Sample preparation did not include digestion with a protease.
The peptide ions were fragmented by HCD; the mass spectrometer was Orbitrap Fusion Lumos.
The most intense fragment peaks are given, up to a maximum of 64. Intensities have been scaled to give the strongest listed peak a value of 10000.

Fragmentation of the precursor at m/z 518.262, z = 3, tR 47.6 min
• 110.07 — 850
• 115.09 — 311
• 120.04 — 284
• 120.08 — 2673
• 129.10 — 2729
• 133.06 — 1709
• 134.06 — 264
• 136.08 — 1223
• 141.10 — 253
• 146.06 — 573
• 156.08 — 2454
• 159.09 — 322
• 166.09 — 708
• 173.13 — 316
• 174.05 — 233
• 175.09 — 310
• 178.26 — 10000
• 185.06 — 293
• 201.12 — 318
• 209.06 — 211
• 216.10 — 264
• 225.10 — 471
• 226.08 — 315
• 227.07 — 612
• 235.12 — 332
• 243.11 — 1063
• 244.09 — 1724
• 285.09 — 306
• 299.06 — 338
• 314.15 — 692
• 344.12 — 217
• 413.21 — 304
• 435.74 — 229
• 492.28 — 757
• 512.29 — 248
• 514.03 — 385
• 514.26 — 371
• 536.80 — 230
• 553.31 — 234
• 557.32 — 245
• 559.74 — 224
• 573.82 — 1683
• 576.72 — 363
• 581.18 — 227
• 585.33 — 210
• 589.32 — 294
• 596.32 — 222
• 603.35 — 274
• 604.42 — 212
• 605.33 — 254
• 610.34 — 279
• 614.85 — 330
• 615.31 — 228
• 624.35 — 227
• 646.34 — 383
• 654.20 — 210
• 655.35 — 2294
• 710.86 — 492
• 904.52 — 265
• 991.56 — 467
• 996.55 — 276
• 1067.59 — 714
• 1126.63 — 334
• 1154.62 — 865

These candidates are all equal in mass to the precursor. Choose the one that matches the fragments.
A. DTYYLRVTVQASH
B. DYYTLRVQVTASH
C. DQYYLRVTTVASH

Chosen: C (DQYYLRVTTVASH). Matched b and y ion counts: 3 for A, 4 for B and 11 for C.

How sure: 0.99
Peaks accounted for: 156.08: y(1); 243.11: y(2); 314.15: y(3); 413.21: y(4); 514.26: y(5); 615.31: y(6); 435.74: y(8)^2; 492.28: y(9)^2; 573.82: y(10)^2; 655.35: y(11)^2; 244.09: b(2); 225.10: y(2)-18; 646.34: y(11)-18^2; 710.86: y(12)-17^2; 226.08: b(2)-18; 227.07: b(2)-17; 216.10: a(2); 596.32: internal YYLR; 110.07: imm H; 136.08: imm Y